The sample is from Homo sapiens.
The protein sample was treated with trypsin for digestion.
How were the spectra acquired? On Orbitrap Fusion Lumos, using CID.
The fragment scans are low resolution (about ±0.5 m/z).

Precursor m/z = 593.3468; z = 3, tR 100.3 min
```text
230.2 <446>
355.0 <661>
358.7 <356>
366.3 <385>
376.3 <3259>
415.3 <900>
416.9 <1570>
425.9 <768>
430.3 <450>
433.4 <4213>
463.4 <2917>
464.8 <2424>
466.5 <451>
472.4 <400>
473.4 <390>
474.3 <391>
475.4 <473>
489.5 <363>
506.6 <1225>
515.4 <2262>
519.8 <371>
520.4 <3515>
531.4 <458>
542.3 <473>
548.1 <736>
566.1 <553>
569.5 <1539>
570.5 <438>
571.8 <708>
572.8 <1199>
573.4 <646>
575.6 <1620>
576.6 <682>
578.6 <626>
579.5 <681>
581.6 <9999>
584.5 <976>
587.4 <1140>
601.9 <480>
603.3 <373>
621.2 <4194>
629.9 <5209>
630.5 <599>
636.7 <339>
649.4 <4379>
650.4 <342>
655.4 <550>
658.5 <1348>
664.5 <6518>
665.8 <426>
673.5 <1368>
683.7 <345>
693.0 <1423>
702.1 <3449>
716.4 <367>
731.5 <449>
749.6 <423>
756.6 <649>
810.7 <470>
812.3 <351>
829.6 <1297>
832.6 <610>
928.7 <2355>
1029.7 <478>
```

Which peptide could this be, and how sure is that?
[TMT6plex]-VNC[Carbamidomethyl]LLVTQTSGK[TMT6plex] (almost certain)

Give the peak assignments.
y1 +K[TMT6plex]	376.3
y2 +G	433.4
y3 +S	520.4
y5 +QT	749.6
y6(2+) +T	425.9
y7(2+) +V	475.4
b3 +[TMT6plex]-VNC[Carbamidomethyl]	603.3
b4 +L	716.4
b5 +L	829.6
b6 +V	928.7
b6(2+)	464.8
b7 +T	1029.7
b7(2+)	515.4
b9(2+) +QT	629.9
b10(2+) +S	673.5
b11(2+) +G	702.1
y5-H2O	731.5
y6-H2O	832.6
y6-H2O(2+)	416.9
b7-H2O(2+)	506.6
b10-H2O(2+)	664.5
b11-H2O(2+)	693.0
precursor-H2O(3+)	587.4

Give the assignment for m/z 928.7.
For m/z 928.7, the assignment is b6: the first 6 residues (VNCLLV), charge 1+.

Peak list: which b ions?
b3, b4, b5, b6, b7, b9, b10 and b11.

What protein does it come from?
Zinc finger protein 106 (ZNF106, Q9H2Y7), residues 1574 to 1585.